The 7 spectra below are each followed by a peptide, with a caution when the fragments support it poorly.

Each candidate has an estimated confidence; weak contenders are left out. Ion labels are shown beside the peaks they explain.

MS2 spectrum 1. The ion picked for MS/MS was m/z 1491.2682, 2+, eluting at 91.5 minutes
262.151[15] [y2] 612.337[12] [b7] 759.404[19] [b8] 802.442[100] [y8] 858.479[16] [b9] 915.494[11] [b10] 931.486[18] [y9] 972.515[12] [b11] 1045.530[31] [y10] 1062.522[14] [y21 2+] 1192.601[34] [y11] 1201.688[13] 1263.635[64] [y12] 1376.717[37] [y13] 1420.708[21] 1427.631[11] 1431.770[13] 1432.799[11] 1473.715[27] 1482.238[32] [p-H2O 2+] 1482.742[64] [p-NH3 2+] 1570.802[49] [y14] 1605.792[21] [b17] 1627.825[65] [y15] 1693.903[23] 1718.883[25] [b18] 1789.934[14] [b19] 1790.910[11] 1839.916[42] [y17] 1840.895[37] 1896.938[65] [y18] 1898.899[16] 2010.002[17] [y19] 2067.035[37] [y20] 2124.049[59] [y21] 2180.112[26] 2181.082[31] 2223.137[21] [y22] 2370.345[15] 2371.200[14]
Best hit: AAGGIELFVGGIGPDGH(+57.02)IAFNEPGSSLVSR
How sure: 85%
Intensity explained: 77%
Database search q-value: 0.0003
Protein: Glucosamine-6-phosphate deaminase 1 (GNPDA1, P46926)
Stretches of unproven order: A1-L7, P14-D15, P23-V28, S29-R30

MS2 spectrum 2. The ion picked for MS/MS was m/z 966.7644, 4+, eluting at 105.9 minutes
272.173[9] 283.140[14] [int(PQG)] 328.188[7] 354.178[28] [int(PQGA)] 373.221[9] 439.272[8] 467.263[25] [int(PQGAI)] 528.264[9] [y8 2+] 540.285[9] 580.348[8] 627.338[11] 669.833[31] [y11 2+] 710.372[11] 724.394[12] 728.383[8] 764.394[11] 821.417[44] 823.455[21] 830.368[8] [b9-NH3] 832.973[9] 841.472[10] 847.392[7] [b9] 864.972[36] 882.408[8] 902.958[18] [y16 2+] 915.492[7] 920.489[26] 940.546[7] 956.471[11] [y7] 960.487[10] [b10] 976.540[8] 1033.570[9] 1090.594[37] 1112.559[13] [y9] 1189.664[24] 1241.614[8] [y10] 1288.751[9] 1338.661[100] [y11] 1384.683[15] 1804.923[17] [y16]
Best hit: GIFNSN(+0.98)GGVLSSIETGVSIIIPQGAIPEGVEQEIYFK
How sure: 45%
Competing matches: GIFN(+0.98)SNGGVLSSIETGVSIIIPQGAIPEGVEQEIYFK, probability 10%

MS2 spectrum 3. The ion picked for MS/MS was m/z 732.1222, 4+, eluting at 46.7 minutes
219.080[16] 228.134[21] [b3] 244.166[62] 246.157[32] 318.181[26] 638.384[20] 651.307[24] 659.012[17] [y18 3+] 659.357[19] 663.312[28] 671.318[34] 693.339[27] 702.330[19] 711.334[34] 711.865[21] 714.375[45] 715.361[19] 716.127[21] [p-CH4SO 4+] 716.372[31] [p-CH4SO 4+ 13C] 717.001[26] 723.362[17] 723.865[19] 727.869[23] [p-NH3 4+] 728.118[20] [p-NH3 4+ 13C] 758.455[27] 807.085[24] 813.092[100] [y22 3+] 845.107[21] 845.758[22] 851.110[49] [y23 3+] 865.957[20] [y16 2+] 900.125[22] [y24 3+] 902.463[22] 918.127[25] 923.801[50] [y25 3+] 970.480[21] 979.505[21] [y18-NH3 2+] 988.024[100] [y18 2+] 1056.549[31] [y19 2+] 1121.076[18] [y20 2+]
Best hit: GVAM(+15.99)NPVEHPFGGGNHQHIGKP(+15.99)STIRR
How sure: 15%
Competing matches: GVAM(+15.99)NPVEHPFGGGNH(+15.99)QHIGKPSTIRR, probability 10%; GVAM(+15.99)NPVEHPFGGGNHQH(+15.99)IGKPSTIRR, probability 10%

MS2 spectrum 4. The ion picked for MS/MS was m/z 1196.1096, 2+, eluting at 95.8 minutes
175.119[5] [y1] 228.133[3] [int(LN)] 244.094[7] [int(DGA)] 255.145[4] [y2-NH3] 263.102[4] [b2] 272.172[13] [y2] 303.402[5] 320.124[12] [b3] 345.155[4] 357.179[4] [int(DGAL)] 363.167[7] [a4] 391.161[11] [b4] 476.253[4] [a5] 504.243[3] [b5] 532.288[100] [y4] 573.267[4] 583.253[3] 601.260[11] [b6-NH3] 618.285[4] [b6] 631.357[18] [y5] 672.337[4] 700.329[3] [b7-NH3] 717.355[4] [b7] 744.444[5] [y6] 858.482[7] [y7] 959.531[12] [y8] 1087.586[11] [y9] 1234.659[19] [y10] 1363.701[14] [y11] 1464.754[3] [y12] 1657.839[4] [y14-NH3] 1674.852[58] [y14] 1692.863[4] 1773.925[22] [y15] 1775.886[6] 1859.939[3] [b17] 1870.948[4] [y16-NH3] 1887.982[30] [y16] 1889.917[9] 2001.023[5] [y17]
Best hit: FDGALNVD(-18.01)LTEFQTNLVPYPR
How sure: 85%
Intensity explained: 92%
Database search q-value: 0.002
Stretches of unproven order: F1-D2, D8-L9, P18-Y19

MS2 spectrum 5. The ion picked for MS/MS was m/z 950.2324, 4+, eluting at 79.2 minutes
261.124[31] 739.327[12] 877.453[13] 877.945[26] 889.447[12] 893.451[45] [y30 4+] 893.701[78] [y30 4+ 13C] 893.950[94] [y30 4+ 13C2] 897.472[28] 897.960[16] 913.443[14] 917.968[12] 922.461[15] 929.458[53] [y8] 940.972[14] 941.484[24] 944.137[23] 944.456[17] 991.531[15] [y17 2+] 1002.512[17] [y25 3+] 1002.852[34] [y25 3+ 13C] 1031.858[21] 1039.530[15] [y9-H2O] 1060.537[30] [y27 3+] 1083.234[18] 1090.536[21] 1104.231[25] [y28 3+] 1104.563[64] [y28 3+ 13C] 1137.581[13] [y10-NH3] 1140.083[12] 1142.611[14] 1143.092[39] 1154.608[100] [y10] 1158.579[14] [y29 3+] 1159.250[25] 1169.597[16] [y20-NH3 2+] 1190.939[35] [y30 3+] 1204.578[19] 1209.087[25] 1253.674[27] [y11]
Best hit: INPYMSSPC(+57.02)HIE(+14.02)M(+15.99)ILTEKEQIVPKPEEEVAQK
How sure: 20%
Competing matches: INPYM(+15.99)SSPC(+57.02)HIE(+14.02)MILTEKEQIVPKPEEEVAQK, probability 15%

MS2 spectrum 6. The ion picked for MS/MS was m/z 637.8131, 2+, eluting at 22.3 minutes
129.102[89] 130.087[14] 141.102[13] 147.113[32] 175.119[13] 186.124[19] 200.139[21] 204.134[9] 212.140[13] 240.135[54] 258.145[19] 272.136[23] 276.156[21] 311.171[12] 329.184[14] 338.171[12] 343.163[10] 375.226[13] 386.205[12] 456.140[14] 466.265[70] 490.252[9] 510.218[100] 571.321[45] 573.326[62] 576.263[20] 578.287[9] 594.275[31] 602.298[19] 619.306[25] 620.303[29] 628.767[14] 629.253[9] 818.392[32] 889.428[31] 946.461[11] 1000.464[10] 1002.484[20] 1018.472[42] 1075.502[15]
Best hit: not identified

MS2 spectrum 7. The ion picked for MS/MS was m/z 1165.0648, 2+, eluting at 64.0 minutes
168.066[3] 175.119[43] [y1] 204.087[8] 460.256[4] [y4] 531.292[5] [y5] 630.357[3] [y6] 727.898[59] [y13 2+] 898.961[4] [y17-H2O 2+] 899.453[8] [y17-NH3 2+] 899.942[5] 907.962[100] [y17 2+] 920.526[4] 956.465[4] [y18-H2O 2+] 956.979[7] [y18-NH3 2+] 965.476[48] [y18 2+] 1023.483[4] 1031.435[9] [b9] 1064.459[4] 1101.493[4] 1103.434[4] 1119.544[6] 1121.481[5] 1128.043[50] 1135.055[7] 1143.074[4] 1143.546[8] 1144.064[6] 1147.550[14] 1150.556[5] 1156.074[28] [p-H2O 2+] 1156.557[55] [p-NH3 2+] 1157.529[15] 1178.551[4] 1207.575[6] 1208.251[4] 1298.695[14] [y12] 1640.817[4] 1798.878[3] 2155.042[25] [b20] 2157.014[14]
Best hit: (+57.02)-NIDDGTSDRPYSHALVAGIDR
How sure: 30%
Competing matches: NID(+57.02)DGTSDRPYSHALVAGIDR, probability 10%

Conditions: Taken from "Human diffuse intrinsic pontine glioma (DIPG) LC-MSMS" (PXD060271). This sample is of Homo sapiens origin. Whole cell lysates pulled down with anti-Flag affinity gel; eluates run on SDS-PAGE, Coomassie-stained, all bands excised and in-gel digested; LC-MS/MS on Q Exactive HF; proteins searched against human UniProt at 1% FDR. Digestion enzyme: trypsin. The fragmentation method was HCD, and the measurements were made on Q Exactive HF.